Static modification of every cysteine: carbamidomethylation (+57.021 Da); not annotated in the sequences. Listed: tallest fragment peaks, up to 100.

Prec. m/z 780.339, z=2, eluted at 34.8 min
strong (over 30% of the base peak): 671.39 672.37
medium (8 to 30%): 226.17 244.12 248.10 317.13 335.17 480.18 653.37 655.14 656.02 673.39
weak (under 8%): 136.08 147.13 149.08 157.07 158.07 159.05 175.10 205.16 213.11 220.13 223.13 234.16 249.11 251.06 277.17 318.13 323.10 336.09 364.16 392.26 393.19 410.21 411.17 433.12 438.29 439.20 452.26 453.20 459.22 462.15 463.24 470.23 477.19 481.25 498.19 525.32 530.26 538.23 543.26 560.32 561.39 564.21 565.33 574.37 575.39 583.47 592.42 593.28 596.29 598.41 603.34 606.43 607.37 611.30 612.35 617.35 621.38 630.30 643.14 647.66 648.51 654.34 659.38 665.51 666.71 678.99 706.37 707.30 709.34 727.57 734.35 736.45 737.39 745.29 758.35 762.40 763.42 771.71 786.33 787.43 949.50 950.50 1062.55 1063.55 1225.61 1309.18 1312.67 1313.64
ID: SCSYIYDPPNESK (secure, 99%)
Mods: only the fixed ones
Intensity explained: 50%
Bonds covered: 10 of 12
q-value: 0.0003
Protein: Uncharacterized protein (Tb09.160.3050, Q38F97)
Observed mass: 1558.663 Da
Order not fixed by the main ion series: S1-C2, N10-E11
Marked peaks: {"imm. Y": 136.08, "y1": 147.13, "a2": 220.13, "y2": 234.16, "b2": 248.10, "b3-H2O": 317.13, "b3": 335.17, "y4-H2O": 459.22, "a4": 470.23, "y4": 477.19, "b4-H2O": 480.18, "b4-H2O isotope": 481.25, "b4": 498.19, "y5": 574.37, "b5": 611.30, "y6-H2O": 653.37, "y6": 671.39, "y6 isotope": 672.37, "y7": 786.33, "y7 isotope": 787.43, "y8": 949.50, "y8 isotope": 950.50, "y9": 1062.55, "y9 isotope": 1063.55, "y10": 1225.61, "y11": 1312.67, "y11 isotope": 1313.64}

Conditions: Sample organism: Trypanosoma brucei. The study asks how the organizer protein RESC14 shapes protein interactions within the RNA editing substrate binding complex in Trypanosoma brucei mitochondria. RESC6 and RESC8 were TurboID-tagged in a RESC14 RNAi background, biotinylated mitochondrial proteins were pulled down with streptavidin, and the parental 29-13 cells served as the negative control. Proteins were proteolysed with trypsin. Instrument and fragmentation method: Orbitrap Fusion Lumos, HCD. MS2 resolution: low (0.5 m/z tolerance).